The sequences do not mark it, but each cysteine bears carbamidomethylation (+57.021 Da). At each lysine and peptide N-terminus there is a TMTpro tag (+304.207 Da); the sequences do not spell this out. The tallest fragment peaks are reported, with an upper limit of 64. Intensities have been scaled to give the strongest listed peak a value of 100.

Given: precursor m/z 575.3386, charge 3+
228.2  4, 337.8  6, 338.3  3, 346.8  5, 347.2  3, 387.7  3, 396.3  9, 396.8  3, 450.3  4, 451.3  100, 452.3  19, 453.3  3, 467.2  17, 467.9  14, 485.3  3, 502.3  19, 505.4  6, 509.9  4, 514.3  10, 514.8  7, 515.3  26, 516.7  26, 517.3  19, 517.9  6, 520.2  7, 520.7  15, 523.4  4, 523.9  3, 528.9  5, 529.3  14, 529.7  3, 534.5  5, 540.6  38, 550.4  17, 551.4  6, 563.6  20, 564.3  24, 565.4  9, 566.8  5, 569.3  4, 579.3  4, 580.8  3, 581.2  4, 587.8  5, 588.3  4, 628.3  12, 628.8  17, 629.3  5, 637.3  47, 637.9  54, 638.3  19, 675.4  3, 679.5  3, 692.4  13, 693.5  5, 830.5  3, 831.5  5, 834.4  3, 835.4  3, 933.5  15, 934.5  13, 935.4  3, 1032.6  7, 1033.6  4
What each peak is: 451.3 y1, 637.3 b9++, 516.7 b7++, 515.3 b2-H2O, 564.3 y2, 452.3 y1 isotope, 467.2 b6++, 933.5 b6, 692.4 y3, 628.3 b9-H2O++, 396.3 y4++, 565.4 y2 isotope, 1032.6 b7, 505.4 a2, 693.5 y3 isotope, 1033.6 b7 isotope, 580.8 b8++, 834.4 b5, 675.4 y3-NH3
Leading candidate: DLDEGVVQLK [probable]
Calculated mass: 1723.0013 Da; Backbone bonds with an ion: 5 of 9; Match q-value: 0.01; Protein match: Histidine--tRNA ligase (hisS, A0A291Q3K6); Residues: 387-396; Taxon: Streptomyces formicae; Order not shown by the fragments: D1-G5

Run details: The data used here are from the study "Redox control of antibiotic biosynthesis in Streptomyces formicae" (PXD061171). The sample was prepared from Streptomyces formicae. Sample details: material: whole-cell biomass; medium: SFM agar; time: 5 days growth. Proteolytic enzyme: trypsin. How were the spectra acquired? On Orbitrap Eclipse, using CID. Fragment tolerance: 0.5 m/z.